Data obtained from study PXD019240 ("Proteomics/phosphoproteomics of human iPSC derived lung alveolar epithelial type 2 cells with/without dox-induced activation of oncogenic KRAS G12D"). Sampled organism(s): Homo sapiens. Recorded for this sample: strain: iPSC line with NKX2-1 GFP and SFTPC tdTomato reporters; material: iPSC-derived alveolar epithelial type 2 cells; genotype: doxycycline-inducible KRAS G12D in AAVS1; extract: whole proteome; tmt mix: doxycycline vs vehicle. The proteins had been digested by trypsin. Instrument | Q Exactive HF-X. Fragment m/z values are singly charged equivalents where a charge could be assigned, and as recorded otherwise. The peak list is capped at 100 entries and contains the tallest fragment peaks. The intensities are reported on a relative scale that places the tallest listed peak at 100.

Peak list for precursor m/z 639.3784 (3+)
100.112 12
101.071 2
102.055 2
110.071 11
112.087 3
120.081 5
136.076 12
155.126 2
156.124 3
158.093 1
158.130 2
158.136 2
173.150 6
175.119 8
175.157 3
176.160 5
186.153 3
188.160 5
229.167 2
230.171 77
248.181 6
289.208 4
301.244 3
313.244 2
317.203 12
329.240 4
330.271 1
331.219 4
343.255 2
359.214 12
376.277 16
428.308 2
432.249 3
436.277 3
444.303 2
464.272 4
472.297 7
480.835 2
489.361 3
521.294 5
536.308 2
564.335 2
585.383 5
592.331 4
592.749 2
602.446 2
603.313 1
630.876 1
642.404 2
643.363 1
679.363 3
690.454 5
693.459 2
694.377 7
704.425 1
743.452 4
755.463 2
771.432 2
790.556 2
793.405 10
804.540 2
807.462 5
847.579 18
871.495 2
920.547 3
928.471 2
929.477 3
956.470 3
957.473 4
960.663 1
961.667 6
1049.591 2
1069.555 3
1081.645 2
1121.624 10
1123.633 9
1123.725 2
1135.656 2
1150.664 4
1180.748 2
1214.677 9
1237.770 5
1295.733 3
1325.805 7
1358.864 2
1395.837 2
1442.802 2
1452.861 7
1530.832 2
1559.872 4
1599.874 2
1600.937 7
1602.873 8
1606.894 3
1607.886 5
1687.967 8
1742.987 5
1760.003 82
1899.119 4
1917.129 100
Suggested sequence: [+229.1629]-SFGASGGYIGGK[+229.1629]K[+229.1629] (confidence 99%)
Calculated mass: 1915.1136 Da | Precursor error: -0.1 ppm | Explained intensity: 31% | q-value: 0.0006 | Protein: Serine palmitoyltransferase 2 (SPTLC2, O15270) | Position in protein: 380-392 | Protein's organism: Homo sapiens | Observed mass: 1915.113 Da
Peaks accounted for:
* 120.081 = imm. F
* 136.076 = imm. Y
* 230.171 = cleaved tag
* 289.208 = a1
* 317.203 = b1
* 376.277 = y1
* 436.277 = a2
* 464.272 = b2
* 480.835 = y5++
* 521.294 = b3
* 564.335 = a4
* 592.331 = b4
* 679.363 = b5
* 790.556 = y3
* 793.405 = b7
* 847.579 = y4
* 928.471 = a8
* 956.470 = b8
* 960.663 = y5
* 1069.555 = b9
* 1123.725 = y6
* 1180.748 = y7
* 1237.770 = y8
* 1395.837 = y10
* 1452.861 = y11